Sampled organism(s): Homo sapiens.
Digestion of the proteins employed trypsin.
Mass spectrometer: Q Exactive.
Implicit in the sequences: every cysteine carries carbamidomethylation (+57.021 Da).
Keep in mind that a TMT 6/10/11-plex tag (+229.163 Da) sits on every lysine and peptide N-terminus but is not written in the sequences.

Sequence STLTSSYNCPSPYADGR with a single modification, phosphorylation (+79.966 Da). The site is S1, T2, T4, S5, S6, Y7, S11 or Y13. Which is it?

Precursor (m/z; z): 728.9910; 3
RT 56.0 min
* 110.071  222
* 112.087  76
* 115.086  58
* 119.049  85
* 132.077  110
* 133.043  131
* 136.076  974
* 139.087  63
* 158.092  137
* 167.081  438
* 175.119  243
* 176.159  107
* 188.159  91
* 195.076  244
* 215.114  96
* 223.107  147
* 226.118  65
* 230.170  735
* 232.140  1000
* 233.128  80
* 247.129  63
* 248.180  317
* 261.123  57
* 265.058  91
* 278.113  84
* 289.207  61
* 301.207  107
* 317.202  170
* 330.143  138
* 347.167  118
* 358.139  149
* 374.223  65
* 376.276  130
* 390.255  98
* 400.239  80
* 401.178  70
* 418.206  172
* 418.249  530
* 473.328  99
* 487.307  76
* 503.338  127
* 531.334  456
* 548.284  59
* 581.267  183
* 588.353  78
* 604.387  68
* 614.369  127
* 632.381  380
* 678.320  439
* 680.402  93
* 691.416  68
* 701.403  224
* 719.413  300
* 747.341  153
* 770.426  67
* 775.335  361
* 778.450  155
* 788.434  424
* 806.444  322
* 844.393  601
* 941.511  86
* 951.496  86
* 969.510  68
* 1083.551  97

The site is S11, that is, STLTSSYNCPS(ph)PYADGR. The signal assigned to y5 at 581.267 and y6 at 678.320 is compatible with S11 and not with Y13. The modification must be on S11, not on Y7, to fit b7 at 969.510 and b8 at 1083.551. When tested against b6 at 806.444, b7 at 969.510 and b8 at 1083.551, the placement at S11 holds and the placement at S6 does not.

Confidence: confident, 99%
Fragment annotation: 175.119 -> y1, 232.140 -> y2, 347.167 -> y3, 418.206 -> y4, 581.267 -> y5, 678.320 -> y6, 317.202 -> b1, 418.249 -> b2, 531.334 -> b3, 632.381 -> b4, 719.413 -> b5, 806.444 -> b6, 969.510 -> b7, 1083.551 -> b8, 158.092 -> y1-NH3, 215.114 -> y2-NH3, 330.143 -> y3-NH3, 401.178 -> y4-NH3, 747.341 -> y7-H3PO4, 844.393 -> y8-H3PO4, 400.239 -> b2-H2O, 614.369 -> b4-H2O, 701.403 -> b5-H2O, 788.434 -> b6-H2O, 951.496 -> b7-H2O, 289.207 -> a1, 390.255 -> a2, 503.338 -> a3, 604.387 -> a4, 691.416 -> a5, 778.450 -> a6, 941.511 -> a7, 233.128 -> int. PY-CO, 261.123 -> int. PY, 265.058 -> int. PS(ph), 278.113 -> int. YN, 112.087 -> immonium R-NH3, 133.043 -> immonium C(cam), 136.076 -> immonium Y, 230.170 -> intact tag